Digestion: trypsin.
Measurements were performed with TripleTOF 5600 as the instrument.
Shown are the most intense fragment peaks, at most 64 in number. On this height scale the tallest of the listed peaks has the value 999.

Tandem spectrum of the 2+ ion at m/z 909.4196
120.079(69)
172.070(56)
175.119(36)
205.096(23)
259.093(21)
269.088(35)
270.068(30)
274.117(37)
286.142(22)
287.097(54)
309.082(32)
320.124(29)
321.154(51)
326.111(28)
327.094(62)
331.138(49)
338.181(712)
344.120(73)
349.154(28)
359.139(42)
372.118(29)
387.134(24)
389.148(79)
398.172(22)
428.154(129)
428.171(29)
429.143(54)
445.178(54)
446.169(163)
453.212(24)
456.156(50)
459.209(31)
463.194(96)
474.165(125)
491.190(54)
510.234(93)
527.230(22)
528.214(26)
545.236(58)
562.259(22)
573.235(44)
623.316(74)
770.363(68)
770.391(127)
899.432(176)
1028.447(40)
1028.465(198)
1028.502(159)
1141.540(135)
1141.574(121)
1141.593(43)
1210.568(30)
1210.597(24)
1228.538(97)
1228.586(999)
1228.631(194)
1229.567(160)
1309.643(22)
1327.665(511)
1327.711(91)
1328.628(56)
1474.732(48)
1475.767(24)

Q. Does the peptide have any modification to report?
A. The answer is no.

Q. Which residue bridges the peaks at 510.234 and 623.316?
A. The gap equals 113.082 and corresponds to leucine or isoleucine (L/I), which has a residue mass of 113.084.

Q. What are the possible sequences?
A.
1. NGDGFVSLEEFLGDYR, probability 0.99

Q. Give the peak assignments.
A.
y1: 175.119
y2: 338.181
y3: 453.212
y4: 510.234
y5: 623.316
y6: 770.391
y7: 899.432
y8: 1028.465
y9: 1141.540
y10: 1228.586
y11: 1327.665
y12: 1474.732
b2: 172.070
b3: 287.097
b4: 344.120
b5: 491.190
y2-NH3: 321.154
y10-H2O: 1210.568
y11-H2O: 1309.643
b3-H2O: 269.088
b3-NH3: 270.068
b4-H2O: 326.111
b4-NH3: 327.094
b5-NH3: 474.165
b6-NH3: 573.235
a5: 463.194
GF internal: 205.096
EE internal: 259.093
LGD internal: 286.142
DGF internal: 320.124
SLEE internal: 459.209
imm(F): 120.079

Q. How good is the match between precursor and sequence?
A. The computed m/z is 909.4207; the error is therefore -1.2 ppm.

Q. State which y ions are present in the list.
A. y1, y2, y3, y4, y5, y6, y7, y8, y9, y10, y11 and y12.